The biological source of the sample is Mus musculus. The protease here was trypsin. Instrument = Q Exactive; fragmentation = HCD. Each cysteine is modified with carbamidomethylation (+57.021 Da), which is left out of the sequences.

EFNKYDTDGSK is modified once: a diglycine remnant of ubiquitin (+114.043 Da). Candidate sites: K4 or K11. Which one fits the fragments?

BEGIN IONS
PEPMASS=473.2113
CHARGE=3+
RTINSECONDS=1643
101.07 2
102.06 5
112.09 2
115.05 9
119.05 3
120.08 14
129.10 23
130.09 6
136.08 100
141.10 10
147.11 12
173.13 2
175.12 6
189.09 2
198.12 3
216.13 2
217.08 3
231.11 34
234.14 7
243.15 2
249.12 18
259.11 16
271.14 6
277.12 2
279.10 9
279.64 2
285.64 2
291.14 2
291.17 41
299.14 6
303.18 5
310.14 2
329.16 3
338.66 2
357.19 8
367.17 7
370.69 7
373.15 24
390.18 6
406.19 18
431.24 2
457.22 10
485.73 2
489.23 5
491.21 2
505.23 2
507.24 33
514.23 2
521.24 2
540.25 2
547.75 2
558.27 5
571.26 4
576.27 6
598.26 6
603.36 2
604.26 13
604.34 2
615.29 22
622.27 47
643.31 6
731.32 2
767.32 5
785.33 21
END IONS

The evidence from y3 at 291.17, y5 at 507.24 and y6 at 622.27 fits K4 and not K11. Answer: K4 (EFNK(+114.04)YDTDGSK).

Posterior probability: 99%
Ions assigned:
  147.11 y1
  234.14 y2
  291.17 y3
  406.19 y4
  507.24 y5
  622.27 y6
  785.33 y7
  514.23 y8(2+)
  571.26 y9(2+)
  277.12 b2
  129.10 y1-H2O
  130.09 y1-NH3
  216.13 y2-H2O
  489.23 y5-H2O
  604.26 y6-H2O
  767.32 y7-H2O
  505.23 y8-H2O(2+)
  259.11 b2-H2O
  373.15 b3-H2O
  615.29 b4-H2O
  102.06 a1
  249.12 a2
  189.09 internal DT-CO
  217.08 internal DT
  279.10 internal YD
  357.19 internal NK(+114.04)
  120.08 F immonium
  136.08 Y immonium